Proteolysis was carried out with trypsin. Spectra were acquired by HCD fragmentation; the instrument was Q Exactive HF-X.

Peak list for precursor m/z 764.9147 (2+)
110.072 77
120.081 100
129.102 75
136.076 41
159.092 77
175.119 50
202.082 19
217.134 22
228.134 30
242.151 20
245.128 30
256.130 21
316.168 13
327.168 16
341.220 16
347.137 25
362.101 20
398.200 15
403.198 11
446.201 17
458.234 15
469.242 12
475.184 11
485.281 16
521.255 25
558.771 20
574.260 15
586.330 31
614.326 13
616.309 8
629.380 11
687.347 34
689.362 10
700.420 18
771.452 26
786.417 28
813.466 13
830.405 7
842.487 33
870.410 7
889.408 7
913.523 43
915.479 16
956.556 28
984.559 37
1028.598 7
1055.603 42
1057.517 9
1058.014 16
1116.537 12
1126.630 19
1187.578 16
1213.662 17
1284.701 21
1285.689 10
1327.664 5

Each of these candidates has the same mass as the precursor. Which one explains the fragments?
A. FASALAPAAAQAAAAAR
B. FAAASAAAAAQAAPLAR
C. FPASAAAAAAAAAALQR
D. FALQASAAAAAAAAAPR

The answer is FPASAAAAAAAAAALQR, option C.

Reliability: very high
Identified fragments: 120.081 = F immonium | 175.119 = y1 | 913.523 = y10 | 1055.603 = y12 | 984.559 = y11 | 687.347 = b8 | 842.487 = y9 | 245.128 = b2 | 771.452 = y8 | 217.134 = a2 | 256.130 = int PAS | 1284.701 = y15 | 1126.630 = y13 | 700.420 = y7 | 1213.662 = y14 | 327.168 = int PASA | 316.168 = b3 | 469.242 = int PASAAA | 629.380 = y6 | 403.198 = b4 | 616.309 = b7